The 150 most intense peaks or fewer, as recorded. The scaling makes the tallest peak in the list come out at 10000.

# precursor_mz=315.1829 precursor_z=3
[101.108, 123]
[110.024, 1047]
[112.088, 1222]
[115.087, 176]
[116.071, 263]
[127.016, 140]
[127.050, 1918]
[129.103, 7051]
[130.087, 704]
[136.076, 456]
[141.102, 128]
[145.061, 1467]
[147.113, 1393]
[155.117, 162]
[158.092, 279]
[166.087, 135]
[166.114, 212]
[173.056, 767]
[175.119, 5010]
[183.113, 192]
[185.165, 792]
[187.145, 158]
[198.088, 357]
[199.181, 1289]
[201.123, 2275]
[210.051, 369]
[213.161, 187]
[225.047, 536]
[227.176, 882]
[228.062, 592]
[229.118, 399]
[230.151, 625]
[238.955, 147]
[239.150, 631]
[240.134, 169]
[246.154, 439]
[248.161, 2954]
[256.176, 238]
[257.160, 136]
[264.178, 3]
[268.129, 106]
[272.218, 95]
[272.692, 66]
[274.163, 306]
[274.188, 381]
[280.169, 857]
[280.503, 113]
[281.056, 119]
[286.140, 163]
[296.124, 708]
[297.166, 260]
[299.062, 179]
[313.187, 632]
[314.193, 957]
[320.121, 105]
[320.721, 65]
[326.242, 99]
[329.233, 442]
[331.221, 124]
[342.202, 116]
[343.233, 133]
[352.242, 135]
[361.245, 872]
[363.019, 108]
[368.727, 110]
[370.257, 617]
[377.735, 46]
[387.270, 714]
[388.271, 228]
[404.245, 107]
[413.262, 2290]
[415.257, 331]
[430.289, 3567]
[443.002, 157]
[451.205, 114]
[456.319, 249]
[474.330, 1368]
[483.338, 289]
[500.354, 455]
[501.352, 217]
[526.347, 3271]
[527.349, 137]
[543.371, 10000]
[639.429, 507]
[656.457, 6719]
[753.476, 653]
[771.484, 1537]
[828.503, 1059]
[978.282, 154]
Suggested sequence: DGDILVRR [firm]
Bond coverage: 7 of 7
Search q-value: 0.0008
Measured neutral mass: 942.527 Da
Order not shown by the fragments: none
Matched peaks: 543.371 y4, 656.457 y5, 175.119 y1, 430.289 y3, 526.347 y4-NH3, 413.262 y3-NH3, 201.123 internal-DI-CO, 771.484 y6, 145.061 a2, 199.181 internal-IL-CO, 112.088 R-NH3 immonium, 828.503 y7, 227.176 internal-IL, 185.165 internal-LV-CO, 173.056 b2, 753.476 y6-H2O, 639.429 y5-NH3, 229.118 internal-DI, 158.092 y1-NH3, 256.176 internal-VR, 166.114 y2 2+, 213.161 internal-LV, 286.140 internal-GDI, 527.349 y4-NH3 isotope, 331.221 y2, 342.202 internal-DIL, 326.242 internal-ILV, 377.735 y6-NH3 2+

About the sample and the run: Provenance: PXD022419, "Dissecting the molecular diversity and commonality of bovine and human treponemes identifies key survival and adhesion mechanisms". Sample conditions: material: cell pellet. Digested with trypsin. Mass spectrometer: Q Exactive.